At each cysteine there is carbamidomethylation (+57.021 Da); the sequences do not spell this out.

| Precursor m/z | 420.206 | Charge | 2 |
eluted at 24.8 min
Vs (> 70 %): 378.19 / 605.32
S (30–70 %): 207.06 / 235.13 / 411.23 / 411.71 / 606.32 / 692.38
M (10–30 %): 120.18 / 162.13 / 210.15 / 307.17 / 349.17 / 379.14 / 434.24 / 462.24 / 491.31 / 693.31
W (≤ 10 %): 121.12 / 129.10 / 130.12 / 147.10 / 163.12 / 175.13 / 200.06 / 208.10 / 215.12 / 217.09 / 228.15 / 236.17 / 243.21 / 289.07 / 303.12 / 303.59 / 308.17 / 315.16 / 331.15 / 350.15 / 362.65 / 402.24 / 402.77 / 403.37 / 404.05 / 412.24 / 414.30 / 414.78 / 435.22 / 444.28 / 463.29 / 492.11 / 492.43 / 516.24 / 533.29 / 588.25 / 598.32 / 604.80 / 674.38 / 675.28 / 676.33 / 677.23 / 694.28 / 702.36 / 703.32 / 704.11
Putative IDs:
#1 FSNIACK [99%]
Formula: C36H58N10O11S | Intensity explained: 72% | Cleavages seen: 6 of 6 | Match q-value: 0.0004 | Protein match: 40S ribosomal protein S18 (AB1Y20_019930, A0AB34JVX1) | Residues: 41-47 | Species: Prymnesium parvum | Precursor neutral mass: 838.397 Da
Fragment assignments: y1-H2O 129.10, y1-NH3 130.12, y1 147.10, a2 207.06, b2-H2O 217.09, b2 235.13, y5^2 303.12, y2 307.17, b3-H2O 331.15, b3 349.17, b3 iso1 350.15, y3 378.19, y3 iso1 379.14, precursor-H2O^2 411.23, a4 434.24, b4-H2O 444.28, b4 462.24, b4 iso1 463.29, y4 491.31, b5-NH3 516.24, b5 533.29, y5 605.32, y5 iso1 606.32, y6-H2O 674.38, b6-NH3 676.33, b6-NH3 iso1 677.23, y6 692.38

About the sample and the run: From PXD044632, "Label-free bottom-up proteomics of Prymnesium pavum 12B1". Species of origin: Prymnesium parvum. The sample: strain: 12B1; material: lyophilized cell pellet; extract: tryptic peptides (urea/SDS lysate). The protein sample was treated with trypsin for digestion. The instrument was Orbitrap Fusion, and the fragmentation method was CID. MS2 resolution: low (0.5 m/z tolerance).